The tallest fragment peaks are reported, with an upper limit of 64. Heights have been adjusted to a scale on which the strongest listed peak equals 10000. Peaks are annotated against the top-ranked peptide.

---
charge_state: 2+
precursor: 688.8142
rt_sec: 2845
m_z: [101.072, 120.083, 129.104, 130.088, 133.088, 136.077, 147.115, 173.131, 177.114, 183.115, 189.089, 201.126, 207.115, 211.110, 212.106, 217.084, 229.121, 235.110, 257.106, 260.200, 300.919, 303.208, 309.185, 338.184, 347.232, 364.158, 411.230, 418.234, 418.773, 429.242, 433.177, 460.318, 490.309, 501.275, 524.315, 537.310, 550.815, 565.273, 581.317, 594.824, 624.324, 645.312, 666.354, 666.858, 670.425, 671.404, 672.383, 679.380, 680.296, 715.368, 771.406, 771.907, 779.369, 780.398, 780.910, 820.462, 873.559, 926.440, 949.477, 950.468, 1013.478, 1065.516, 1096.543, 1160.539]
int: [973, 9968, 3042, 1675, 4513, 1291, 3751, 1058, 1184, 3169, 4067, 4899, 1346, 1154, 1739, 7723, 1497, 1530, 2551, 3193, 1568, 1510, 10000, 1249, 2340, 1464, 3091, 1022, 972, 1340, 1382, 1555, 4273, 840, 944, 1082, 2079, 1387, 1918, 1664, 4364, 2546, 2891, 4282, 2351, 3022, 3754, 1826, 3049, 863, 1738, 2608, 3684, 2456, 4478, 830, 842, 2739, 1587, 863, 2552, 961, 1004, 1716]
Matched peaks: 147.115 (y1 +K); 303.208 (y3 +GV); 418.234 (y4 +N[Deamidated]); 565.273 (y5 +M[Oxidation]); 680.296 (y6 +D); 779.369 (y7 +V); 926.440 (y8 +F); 1013.478 (y9 +S); 1160.539 (y10 +F); 217.084 (b2 +SE); 364.158 (b3 +F); 129.104 (y1-18); 130.088 (y1-17); 501.275 (y5-64); 715.368 (y7-64); 949.477 (y9-64); 1096.543 (y10-64); 433.177 (b4-18); 189.089 (a2); 120.083 (immonium F)
Sequence: SEFSFVDM[Oxidation]N[Deamidated]GVK
Certainty: 99%
Chemical formula: C60H89N13O22S | Precursor mass error: +12.5 ppm | Intensity explained: 35% | Bonds covered: 9 of 11 | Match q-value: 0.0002 | Protein: Uncharacterized protein (RAK27_13545, A0AAW9K8W5) | Position in protein: 199-210 | Organism: Carnobacterium maltaromaticum | Residues the ladder does not order: S1-E2, G10-V11

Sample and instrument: Conditions of this sample: material: bacterial cells; medium: meat simulation medium; time: exponential growth phase. The digestion used trypsin. Instrument: Q Exactive HF-X (fragmentation by HCD).